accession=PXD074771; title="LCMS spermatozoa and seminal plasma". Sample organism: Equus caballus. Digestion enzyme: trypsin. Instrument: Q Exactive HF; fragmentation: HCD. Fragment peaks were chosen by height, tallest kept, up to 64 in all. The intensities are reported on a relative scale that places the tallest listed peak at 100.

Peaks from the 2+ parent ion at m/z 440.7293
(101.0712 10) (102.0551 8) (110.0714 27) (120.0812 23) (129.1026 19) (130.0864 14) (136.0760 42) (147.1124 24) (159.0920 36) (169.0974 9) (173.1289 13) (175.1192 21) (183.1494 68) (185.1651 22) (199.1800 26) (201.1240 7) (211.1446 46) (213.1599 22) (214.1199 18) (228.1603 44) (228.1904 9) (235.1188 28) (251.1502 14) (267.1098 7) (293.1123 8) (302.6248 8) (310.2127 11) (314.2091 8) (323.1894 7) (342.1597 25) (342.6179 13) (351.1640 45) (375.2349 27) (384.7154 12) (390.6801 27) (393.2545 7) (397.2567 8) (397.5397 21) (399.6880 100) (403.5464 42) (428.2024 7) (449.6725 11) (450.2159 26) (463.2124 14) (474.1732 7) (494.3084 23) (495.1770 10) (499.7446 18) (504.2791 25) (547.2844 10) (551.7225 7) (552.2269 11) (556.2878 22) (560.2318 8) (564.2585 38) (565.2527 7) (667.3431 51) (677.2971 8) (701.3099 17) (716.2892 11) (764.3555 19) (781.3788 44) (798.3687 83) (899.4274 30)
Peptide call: VNYESLR
How sure: firm, 99%
Competing matches: -
Modifications: none
Monoisotopic mass: 879.4450 Da
Error: -1.1 ppm
Explained intensity: 18%
Fragment annotation:
102.0551  imm(E)
136.0760  imm(Y)
175.1192  y1
214.1199  b2
375.2349  y3
504.2791  y4
667.3431  y5
764.3555  y6-NH3
781.3788  y6